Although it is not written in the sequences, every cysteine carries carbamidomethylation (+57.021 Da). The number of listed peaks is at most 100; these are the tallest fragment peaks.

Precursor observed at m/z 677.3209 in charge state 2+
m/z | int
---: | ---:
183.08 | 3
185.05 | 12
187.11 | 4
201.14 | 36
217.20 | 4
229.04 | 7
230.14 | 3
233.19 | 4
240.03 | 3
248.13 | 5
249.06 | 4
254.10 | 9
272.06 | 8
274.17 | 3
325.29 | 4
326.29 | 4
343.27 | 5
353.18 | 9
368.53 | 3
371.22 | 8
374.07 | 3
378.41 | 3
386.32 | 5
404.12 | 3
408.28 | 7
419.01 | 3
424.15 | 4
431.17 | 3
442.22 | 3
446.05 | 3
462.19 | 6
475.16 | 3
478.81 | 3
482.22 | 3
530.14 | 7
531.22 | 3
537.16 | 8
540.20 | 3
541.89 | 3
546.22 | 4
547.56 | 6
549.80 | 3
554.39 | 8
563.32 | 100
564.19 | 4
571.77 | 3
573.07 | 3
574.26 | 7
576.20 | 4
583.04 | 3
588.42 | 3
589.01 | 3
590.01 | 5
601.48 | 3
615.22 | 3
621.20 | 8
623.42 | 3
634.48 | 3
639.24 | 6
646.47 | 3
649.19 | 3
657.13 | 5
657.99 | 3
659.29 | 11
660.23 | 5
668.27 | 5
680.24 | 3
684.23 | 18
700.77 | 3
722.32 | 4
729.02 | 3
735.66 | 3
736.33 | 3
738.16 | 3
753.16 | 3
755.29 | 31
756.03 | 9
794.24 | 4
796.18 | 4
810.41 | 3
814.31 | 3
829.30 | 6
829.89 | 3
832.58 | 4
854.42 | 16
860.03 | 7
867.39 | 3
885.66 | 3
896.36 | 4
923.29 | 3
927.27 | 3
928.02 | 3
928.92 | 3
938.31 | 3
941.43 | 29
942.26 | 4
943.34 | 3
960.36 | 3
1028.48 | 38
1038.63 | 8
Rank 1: DIPSSVAFECTK
Est. probability: 0.99
Mods: only the fixed ones
Chemical formula: C58H92N14O21S
Error: -0.7 ppm
Share of listed intensity explained: 45%
Species: Mus musculus
Neutral mass: 1352.627 Da
Fragment ions: 201.14 is a2+; 229.04 is b2+; 248.13 is y2+; 482.22 is b5-H2O+; 537.16 is y4+; 554.39 is y10-H2O++; 563.32 is y10++; 684.23 is y5+; 755.29 is y6+; 854.42 is y7+; 941.43 is y8+; 942.26 is y8+ 13C; 1028.48 is y9+

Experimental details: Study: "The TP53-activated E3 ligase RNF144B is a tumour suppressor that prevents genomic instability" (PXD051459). The sample comes from Mus musculus. The study asks which proteins the TP53 target E3 ubiquitin ligase RNF144B controls during suppression of transformation. Oncogene-expressing (E1A and HRas G12V) mouse embryonic fibroblasts carrying a control shRNA against Renilla luciferase or an shRNA against Rnf144b were compared by label-free steady-state proteomics in three biological replicates each. The sample: material: oncogene-expressing (E1A, HRas G12V) mouse embryonic fibroblasts; genotype: Rnf144b knockdown (shRNA); medium: DMEM with 10% FBS. The peptides come from proteins digested with trypsin. The instrument was Orbitrap Eclipse, and the fragmentation method was HCD. Fragment m/z values are accurate only to about 0.5.